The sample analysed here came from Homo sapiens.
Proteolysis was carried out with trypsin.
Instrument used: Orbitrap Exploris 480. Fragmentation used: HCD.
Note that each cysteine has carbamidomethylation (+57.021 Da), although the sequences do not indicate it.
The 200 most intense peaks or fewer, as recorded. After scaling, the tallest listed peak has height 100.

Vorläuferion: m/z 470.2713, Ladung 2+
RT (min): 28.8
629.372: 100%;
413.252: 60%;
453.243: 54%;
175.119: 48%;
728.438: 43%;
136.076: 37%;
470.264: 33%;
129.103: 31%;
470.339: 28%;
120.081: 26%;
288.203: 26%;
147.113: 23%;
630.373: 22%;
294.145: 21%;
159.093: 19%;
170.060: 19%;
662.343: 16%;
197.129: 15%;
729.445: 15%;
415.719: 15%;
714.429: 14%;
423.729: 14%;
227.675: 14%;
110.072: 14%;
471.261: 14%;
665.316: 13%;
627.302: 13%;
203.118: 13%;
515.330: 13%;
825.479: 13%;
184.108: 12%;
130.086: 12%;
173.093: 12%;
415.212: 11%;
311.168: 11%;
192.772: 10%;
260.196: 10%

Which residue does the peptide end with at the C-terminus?
R, arginine.

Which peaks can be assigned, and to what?
175.119 y1, 288.203 y2, 515.330 y4, 629.372 y5, 728.438 y6, 413.252 y7^2, 311.168 b3, 294.145 b3-NH3, 184.108 a2, 197.129 int. PV, 630.373 y5 M+1, 729.445 y6 M+1

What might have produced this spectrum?
NPVNNLIR (firm)